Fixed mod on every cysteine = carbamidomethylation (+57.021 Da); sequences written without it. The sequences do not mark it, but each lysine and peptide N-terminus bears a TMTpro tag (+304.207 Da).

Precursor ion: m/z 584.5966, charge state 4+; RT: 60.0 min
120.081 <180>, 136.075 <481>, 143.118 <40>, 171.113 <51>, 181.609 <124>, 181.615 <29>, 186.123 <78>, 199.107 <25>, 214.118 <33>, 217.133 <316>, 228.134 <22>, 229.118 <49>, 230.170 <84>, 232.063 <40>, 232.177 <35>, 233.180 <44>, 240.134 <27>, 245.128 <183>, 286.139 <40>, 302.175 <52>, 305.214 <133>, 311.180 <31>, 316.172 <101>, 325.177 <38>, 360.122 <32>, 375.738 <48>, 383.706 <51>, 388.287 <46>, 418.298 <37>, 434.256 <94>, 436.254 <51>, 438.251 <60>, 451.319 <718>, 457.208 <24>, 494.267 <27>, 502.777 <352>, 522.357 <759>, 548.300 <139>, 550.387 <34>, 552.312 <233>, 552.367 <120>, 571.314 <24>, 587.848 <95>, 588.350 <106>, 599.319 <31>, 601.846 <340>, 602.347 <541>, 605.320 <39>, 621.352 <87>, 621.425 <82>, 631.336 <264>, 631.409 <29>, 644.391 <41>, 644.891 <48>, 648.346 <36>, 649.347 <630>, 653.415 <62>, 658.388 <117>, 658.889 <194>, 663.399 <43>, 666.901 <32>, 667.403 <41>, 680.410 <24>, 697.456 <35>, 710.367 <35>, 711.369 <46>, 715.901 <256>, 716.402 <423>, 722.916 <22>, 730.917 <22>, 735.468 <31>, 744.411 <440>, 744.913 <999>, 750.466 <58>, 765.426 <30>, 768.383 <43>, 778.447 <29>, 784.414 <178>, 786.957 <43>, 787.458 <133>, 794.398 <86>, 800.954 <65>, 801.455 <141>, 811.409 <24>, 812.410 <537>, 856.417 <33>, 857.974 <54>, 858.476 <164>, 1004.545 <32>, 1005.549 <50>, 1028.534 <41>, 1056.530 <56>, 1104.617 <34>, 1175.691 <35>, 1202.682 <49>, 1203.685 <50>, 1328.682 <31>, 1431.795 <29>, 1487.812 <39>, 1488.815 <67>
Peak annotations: 120.08 is imm F; 286.14 is int IDG; 305.21 is whole tag; 436.25 is b5-H2O^2+; 451.32 is y1; 457.21 is int PPFD; 494.27 is b6-NH3^2+; 502.78 is b6^2+; 522.36 is y2; 552.31 is b7^2+; 601.85 is b8^2+; 621.43 is y3; 658.39 is b9^2+; 715.90 is b10^2+; 716.40 is b10^2+ M+1; 735.47 is y4; 744.41 is b11^2+; 800.95 is b12^2+; 857.97 is b13^2+; 1004.55 is b6; 1202.68 is b8; 1203.69 is b8 M+1; 1487.81 is b11; 1488.82 is b11 M+1
ID: SRPPFDVVIDGLNVAK
Assignment confidence: 99%
Other candidates: none in contention
Mods: only the fixed ones | Precursor mass error: +0.7 ppm | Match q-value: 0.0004

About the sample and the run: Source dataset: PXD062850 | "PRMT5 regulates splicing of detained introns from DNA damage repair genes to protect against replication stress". organism=Homo sapiens. Recorded for this sample: material: Merkel cell carcinoma cells. Digested with trypsin. Which instrument and fragmentation? Orbitrap Eclipse and HCD.